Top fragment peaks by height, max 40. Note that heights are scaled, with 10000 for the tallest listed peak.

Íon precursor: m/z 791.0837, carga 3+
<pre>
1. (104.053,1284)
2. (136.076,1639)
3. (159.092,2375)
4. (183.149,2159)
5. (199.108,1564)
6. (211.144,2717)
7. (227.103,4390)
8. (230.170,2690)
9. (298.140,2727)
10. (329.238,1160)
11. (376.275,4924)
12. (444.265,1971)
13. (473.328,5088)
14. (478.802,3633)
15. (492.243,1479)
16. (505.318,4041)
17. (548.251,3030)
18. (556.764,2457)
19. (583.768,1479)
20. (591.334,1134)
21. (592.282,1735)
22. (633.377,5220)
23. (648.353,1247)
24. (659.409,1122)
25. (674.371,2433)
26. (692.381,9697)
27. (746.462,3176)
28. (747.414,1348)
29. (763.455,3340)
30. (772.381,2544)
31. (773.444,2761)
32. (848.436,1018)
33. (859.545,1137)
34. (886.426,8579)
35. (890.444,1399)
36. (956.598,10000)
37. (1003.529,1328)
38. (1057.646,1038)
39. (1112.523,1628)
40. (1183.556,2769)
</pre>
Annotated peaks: M immonium at 104.053 | W immonium at 159.092 | int PL-28 at 183.149 | int TP at 199.108 | int PL at 211.144 | int PE at 227.103 | intact tag at 230.170 | int PEA at 298.140 | y1 at 376.275 | y6(2+) at 478.802 | y2 at 505.318 | y3 at 633.377 | y4 at 746.462 | b5 at 772.381 | y5 at 859.545 | b6 at 886.426 | y6 at 956.598 | y7 at 1057.646 | b8 at 1112.523 | b9 at 1183.556
Peptide matches:
#1 [TMT6plex]-PGSWDNPEAMTPLLQEK[TMT6plex] [99%]
PTMs: a TMT 6/10/11-plex tag on the N-terminus and a TMT 6/10/11-plex tag on K17 | Theoretical neutral mass: 2370.2295 Da | Share of listed intensity explained: 59% | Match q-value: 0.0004 | Protein match: Peptide chain release factor 2 (prfB, A0A6P1ZCF1) | Position in protein: 44-60 | Organism: Oceanidesulfovibrio marinus

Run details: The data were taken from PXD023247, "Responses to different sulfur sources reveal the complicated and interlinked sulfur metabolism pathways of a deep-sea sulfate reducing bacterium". The sample was taken from Oceanidesulfovibrio marinus. Sample details: run type: fraction series; strain: CS1; material: cells. Cleavage enzyme: trypsin. MS instrument: Q Exactive Plus | fragmentation: HCD.